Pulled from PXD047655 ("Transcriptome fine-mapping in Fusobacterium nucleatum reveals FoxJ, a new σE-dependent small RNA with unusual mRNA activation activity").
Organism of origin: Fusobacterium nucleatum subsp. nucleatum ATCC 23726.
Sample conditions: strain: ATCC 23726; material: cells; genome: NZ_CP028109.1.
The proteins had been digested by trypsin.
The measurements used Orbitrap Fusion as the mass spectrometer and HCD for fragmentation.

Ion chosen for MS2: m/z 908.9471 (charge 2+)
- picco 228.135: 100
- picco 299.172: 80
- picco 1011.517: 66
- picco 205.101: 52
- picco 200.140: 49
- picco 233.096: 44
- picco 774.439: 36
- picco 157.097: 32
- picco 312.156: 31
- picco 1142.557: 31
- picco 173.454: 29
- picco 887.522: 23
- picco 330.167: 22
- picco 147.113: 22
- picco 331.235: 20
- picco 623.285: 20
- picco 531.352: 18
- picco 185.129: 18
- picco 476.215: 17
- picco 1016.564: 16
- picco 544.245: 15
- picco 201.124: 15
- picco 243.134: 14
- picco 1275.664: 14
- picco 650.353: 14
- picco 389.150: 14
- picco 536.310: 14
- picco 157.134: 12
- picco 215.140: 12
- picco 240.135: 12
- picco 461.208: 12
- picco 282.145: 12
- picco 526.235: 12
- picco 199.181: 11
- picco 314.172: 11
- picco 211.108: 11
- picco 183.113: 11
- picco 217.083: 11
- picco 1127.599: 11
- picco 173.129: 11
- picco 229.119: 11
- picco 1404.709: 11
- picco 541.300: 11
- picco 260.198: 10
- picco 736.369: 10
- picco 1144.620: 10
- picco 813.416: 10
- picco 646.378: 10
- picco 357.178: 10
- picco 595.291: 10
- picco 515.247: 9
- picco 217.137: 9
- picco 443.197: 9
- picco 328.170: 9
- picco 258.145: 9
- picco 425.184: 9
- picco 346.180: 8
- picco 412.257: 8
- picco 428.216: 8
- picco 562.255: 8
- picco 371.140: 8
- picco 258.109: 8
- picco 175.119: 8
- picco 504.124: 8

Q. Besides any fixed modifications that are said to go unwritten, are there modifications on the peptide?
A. The answer is no.

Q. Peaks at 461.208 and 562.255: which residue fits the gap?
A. The residue matching the gap of 101.047 is threonine (T), residue mass 101.048.

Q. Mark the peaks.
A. y1 = 147.113, y4 = 536.310, y5 = 650.353, y6 = 813.416, y8 = 1011.517, y9 = 1142.557, y12++ = 736.369, b2 = 233.096, b3 = 346.180, b4 = 461.208, b5 = 562.255, y2-H2O = 258.145, b3-H2O = 328.170, b4-H2O = 443.197, b5-H2O = 544.245, a2 = 205.101, int. LDT-H2O = 312.156, int. LDT = 330.167, int. YNF = 425.184, int. PTYN = 476.215, int. TYNF = 526.235, int. PTYNF = 623.285

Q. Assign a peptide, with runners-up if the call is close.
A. TMLDTIMPTYNFLEK 99%
Likely also present: NLALEMQEIGADSIAIK, 2+, precursor 908.48. Ions: b2 = 228.135, y2 = 260.198, b3 = 299.172, y3 = 331.235, b4 = 412.257, y5 = 531.352, b5 = 541.300, y6 = 646.378, y8 = 774.439, y9 = 887.522, y10 = 1016.564, y11 = 1144.620, y12 = 1275.664, y13 = 1404.709